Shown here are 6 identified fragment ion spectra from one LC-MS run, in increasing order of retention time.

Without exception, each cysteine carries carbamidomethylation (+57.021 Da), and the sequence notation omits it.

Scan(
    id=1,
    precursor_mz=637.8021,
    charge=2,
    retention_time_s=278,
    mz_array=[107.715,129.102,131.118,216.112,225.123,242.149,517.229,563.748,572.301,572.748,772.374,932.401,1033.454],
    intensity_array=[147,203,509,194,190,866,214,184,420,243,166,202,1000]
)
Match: LQTCAEHCKK
Match probability: 90%
Modifications: only the fixed ones | Molecular formula: C51H87N17O17S2 | Error: -0.8 ppm | Matched intensity: 77% | Protein match: Microtubule-actin cross-linking factor 1 (A0A7M7Q4I4) | Protein positions: 5466-5475
Explained peaks: y8 1033.454, b2 242.149, y4 572.301, y9-NH3 2+ 572.748, y8 2+ 517.229, y1-H2O 129.102, y7 932.401, b2-NH3 225.123, y6 772.374

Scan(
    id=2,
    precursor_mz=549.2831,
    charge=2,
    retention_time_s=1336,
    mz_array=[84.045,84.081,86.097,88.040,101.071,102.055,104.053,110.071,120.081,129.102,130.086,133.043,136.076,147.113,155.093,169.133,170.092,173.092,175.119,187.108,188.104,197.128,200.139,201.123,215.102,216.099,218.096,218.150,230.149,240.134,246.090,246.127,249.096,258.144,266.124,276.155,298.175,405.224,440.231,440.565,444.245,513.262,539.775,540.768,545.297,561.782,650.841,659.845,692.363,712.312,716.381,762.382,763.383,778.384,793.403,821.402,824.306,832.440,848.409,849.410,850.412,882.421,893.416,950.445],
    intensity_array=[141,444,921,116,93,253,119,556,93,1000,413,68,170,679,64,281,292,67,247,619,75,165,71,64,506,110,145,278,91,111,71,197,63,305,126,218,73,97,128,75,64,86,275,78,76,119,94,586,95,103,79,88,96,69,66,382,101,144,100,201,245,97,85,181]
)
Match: HQGLSELDAK
Match probability: 90%
Modifications: none | Molecular formula: C46H76N14O17 | Error: +0.3 ppm | Matched intensity: 45% | Protein match: Talin-1 (A0A7M7H5R8) | Protein positions: 297-306
Explained peaks: y1-H2O 129.102, imm L/I 86.097, y1 147.113, imm H 110.071, imm K-NH3 84.081, y1-NH3 130.086, int(GLS) 258.144, y2 218.150, imm E 102.055, y8 832.440, imm E-H2O 84.045, b2 266.124, imm D 88.040, int(GLS-H2O) 240.134, imm Q 101.071, precursor-NH3 2+ 540.768, y2-H2O 200.139, y2-NH3 201.123, b2-NH3 249.096

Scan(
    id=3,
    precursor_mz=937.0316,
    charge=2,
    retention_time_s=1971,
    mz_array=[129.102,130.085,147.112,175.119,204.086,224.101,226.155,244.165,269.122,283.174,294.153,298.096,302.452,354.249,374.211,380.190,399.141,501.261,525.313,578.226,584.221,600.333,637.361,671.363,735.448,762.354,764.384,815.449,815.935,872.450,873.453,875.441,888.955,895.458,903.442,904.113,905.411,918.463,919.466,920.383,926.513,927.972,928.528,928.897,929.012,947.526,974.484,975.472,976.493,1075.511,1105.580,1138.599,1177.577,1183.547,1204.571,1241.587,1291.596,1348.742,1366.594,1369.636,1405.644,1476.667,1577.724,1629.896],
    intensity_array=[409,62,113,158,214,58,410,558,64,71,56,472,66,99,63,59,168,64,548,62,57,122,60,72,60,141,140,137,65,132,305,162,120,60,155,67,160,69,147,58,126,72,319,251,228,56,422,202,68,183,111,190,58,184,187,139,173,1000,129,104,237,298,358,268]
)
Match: NGPKKPLPDNVIVQEPK
Match probability: 99%
Modifications: none | Molecular formula: C84H141N23O25 | Error: +0.9 ppm | Matched intensity: 38% | Protein match: 40S ribosomal protein S3 (100114225, A0A7M7GAL4) | Protein positions: 199-215
Explained peaks: y12 1348.742, y2 244.165, b5 525.313, y2-H2O 226.155, y1-H2O 129.102, b15 1629.896, y10 1138.599, b15 2+ 815.449, y5 600.333, y1 147.112, int(PKK) 354.249, int(GPK) 283.174, y4 501.261, b3 269.122, y1-NH3 130.085, b12 2+ 637.361, b7 735.448, b4-NH3 380.190, b9 947.526
Likely also present: CHTANSEAELAIENCR/2 at m/z 937.91, with y1 175.119, b2 298.096, b3 399.141, b5 584.221, y6 762.354, y7 875.441, y9 1075.511, y11 1291.596, y13 1476.667, y14 1577.724

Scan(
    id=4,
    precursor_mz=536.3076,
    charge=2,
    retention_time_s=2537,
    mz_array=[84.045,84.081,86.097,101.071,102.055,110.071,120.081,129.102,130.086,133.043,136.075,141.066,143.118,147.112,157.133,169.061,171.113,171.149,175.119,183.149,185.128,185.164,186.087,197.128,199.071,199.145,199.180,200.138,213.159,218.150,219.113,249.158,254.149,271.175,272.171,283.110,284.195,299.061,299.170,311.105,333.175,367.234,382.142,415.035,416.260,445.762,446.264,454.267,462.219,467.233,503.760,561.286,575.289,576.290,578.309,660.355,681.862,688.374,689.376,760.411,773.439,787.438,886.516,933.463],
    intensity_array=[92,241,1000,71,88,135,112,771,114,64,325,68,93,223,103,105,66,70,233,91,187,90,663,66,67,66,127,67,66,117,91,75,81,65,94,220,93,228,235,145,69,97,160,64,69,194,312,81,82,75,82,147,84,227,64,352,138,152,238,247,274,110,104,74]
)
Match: ANIIVVEDAK
Match probability: 99%
Modifications: none | Molecular formula: C47H82N12O16 | Error: +3.2 ppm | Matched intensity: 46% | Protein match: long-chain-fatty-acid--CoA ligase (100122465, A0A7M7H974) | Protein positions: 203-212
Explained peaks: imm L/I 86.097, y1-H2O 129.102, b2 186.087, y6 660.355, y7 773.439, imm K-NH3 84.081, b3 299.170, y1 147.112, y5 561.286, y2 218.150, y1-NH3 130.086, b2-NH3 169.061, y8 886.516, imm E-H2O 84.045, imm E 102.055, y4 462.219, y3 333.175, y2-H2O 200.138, a3 271.175
Likely also present: M(+15.99)YAICGAIR/2 at m/z 535.76, with y1 175.119, b2 311.105, b3 382.142, y4 416.260, y5 576.290, y6 689.376, y7 760.411

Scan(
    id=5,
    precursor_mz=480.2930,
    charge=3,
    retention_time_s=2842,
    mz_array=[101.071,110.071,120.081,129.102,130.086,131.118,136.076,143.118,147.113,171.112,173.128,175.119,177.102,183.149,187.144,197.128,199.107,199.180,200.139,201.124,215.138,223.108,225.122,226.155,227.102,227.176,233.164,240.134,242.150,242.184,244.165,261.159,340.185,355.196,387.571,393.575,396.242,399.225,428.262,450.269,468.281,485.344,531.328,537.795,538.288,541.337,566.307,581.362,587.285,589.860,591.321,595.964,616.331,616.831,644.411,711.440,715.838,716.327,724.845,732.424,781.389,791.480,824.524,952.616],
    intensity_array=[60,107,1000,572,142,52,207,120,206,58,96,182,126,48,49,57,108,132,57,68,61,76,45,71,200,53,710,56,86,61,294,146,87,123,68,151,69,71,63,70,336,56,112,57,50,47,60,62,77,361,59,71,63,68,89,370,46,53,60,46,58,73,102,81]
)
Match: LFPEKLPELKPK
Match probability: 99%
Modifications: none | Molecular formula: C70H115N15O17 | Error: -1.6 ppm | Matched intensity: 62%
Explained peaks: imm F 120.081, a2 233.164, y1-H2O 129.102, y6 711.440, y10 2+ 589.860, int(PEKL) 468.281, y2 244.165, y1 147.113, int(PE) 227.102, y10 3+ 393.575, b2 261.159, y1-NH3 130.086, int(PEK) 355.196, int(PE-CO) 199.107, y7 824.524, int(LPE) 340.185, y8 952.616, y2-H2O 226.155, int(KL) 242.184, y4 485.344, y9 2+ 541.337

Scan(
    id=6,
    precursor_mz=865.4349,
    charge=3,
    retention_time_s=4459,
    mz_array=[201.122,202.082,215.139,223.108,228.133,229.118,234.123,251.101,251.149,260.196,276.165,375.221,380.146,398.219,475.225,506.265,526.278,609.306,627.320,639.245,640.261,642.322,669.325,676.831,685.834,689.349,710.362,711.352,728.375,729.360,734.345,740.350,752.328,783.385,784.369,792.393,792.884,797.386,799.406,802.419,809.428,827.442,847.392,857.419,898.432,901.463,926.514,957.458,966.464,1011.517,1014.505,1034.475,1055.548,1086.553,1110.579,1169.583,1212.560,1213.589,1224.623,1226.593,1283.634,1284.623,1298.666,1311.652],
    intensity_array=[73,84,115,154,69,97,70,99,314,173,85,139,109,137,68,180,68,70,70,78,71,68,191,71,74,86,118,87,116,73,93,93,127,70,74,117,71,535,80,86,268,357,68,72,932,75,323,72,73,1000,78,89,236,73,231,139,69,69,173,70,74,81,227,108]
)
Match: IHFQTTVVENNSNVITGAYMDLK
Match probability: 99%
Modifications: none | Molecular formula: C114H180N30O37S | Error: -0.7 ppm | Matched intensity: 74% | Protein match: Peroxisomal multifunctional enzyme type 2 (100123018, A0A7M7G8S9) | Protein positions: 570-592
Explained peaks: y9 1011.517, y8 898.432, y7 797.386, b7 827.442, b8 926.514, b2 251.149, b7-H2O 809.428, b9 1055.548, y10 1110.579, y5 669.325, y4 506.265, y2 260.196, y11 1224.623, b10 1169.583, y3 375.221, b3 398.219, b6-H2O 710.362, b14 2+ 792.393, b6 728.375, int(IT) 215.139, y12 1311.652, int(VE) 229.118, y6 740.350, b13-NH3 2+ 734.345, b6-NH3 711.352, int(NS) 202.082, b11 1283.634, b12 2+ 685.834, int(TV) 201.122, b12-H2O 2+ 676.831, b5 627.320, b14-H2O 2+ 783.385, b5-H2O 609.306, b11 2+ 642.322, b4 526.278

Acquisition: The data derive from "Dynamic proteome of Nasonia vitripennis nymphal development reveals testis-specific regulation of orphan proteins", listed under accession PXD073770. Material from Nasonia vitripennis was analysed. Digestion was done with trypsin. Run on Q Exactive HF.